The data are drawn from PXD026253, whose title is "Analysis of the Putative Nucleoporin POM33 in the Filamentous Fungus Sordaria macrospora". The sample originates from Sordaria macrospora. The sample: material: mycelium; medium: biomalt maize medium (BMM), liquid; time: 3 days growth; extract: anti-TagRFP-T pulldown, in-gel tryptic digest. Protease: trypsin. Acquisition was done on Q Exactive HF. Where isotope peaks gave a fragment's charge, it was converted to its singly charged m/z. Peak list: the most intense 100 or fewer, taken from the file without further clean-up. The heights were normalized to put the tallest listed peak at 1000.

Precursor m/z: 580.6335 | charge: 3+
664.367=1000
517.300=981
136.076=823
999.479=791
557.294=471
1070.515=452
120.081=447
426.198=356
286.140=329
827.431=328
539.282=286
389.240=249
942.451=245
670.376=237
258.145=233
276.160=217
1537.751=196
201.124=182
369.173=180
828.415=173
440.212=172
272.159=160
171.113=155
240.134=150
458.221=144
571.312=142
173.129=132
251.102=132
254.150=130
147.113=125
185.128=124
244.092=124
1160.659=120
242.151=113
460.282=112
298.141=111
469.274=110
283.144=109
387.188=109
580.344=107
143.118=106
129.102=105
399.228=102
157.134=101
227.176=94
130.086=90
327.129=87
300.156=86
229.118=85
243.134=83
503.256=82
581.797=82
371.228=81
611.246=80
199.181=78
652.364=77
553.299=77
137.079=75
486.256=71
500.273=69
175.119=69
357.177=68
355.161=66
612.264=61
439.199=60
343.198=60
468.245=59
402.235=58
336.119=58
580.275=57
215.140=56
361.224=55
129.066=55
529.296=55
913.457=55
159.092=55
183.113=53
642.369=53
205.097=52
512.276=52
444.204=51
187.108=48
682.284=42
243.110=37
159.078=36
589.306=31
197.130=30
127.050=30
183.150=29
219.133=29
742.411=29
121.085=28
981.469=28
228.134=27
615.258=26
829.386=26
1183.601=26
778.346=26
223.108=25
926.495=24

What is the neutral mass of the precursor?
Take the m/z, subtract 1.00728, multiply what remains by 3, and you get 1738.879 Da.

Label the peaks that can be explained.
147.113 -> y1 +K | 389.240 -> y3 +IE | 460.282 -> y4 +A | 517.300 -> y5 +G | 664.367 -> y6 +F | 827.431 -> y7 +Y | 942.451 -> y8 +D | 999.479 -> y9 +G | 1070.515 -> y10 +A | 1183.601 -> y11 +L | 171.113 -> b2 +VA | 286.140 -> b3 +D | 399.228 -> b4 +L | 486.256 -> b5 +S | 557.294 -> b6 +A | 670.376 -> b7 +L | 913.457 -> b10 +AGD | 129.102 -> y1-H2O | 130.086 -> y1-NH3 | 371.228 -> y3-H2O | 500.273 -> y5-NH3 | 981.469 -> y9-H2O | 468.245 -> b5-H2O | 539.282 -> b6-H2O | 652.364 -> b7-H2O | 143.118 -> a2 | 258.145 -> a3 | 529.296 -> a6 | 129.066 -> internal AG | 157.134 -> internal AL-CO | 159.078 -> internal SA | 173.129 -> internal LS-CO | 183.113 -> internal LS-H2O | 185.128 -> internal AL | 201.124 -> internal LS | 205.097 -> internal FG | 215.140 -> internal IE-CO | 229.118 -> internal DL | 242.151 -> internal LAG | 243.134 -> internal IE | 244.092 -> internal AGD | 254.150 -> internal LSA-H2O | 272.159 -> internal LSA | 300.156 -> internal ADL | 336.119 -> internal GDY | 343.198 -> internal SALA | 357.177 -> internal LAGD | 387.188 -> internal ADLS | 439.199 -> internal YFGA | 120.081 -> immonium F | 136.076 -> immonium Y | 121.085 -> immonium F isotope | 137.079 -> immonium Y isotope

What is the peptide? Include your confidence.
VADLSALAGDYFGAIEK (very high, 99%)

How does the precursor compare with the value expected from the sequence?
A theoretical m/z of 580.6332 puts the error at +0.5 ppm.

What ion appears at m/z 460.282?
Peak at m/z 460.282, assigned y4: the last 4 residues (AIEK), charge 1+.

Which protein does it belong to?
Vesicular-fusion protein SEC17 (SMACR_02395, A0A8S8ZJ07), residues 164 to 180.

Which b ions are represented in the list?
b2, b3, b4, b5, b6, b7 and b10.